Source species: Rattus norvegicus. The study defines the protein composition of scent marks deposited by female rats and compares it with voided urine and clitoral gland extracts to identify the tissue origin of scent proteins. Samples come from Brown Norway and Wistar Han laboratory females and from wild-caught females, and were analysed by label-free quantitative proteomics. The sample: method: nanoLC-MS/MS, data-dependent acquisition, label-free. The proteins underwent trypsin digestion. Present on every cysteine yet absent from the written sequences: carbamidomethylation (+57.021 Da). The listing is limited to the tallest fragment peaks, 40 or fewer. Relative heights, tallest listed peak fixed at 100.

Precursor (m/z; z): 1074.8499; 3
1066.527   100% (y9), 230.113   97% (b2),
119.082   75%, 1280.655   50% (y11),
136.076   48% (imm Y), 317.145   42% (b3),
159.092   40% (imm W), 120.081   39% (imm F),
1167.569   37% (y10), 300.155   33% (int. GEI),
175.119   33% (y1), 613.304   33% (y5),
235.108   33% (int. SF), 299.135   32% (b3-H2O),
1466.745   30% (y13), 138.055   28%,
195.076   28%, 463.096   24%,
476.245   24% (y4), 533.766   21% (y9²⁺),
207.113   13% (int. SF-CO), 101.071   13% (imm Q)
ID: TQSFVGEIADLYMWDSVLTPENIHSVDR
Estimated confidence: 0.90
Modified residues: none; Elemental formula: C143H216N36O47S; Backbone bonds with an ion: 9 of 27; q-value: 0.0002; Order not fixed by the main ion series: T1-Q2, F4-D15, S16-V17, P20-I23, S25-D27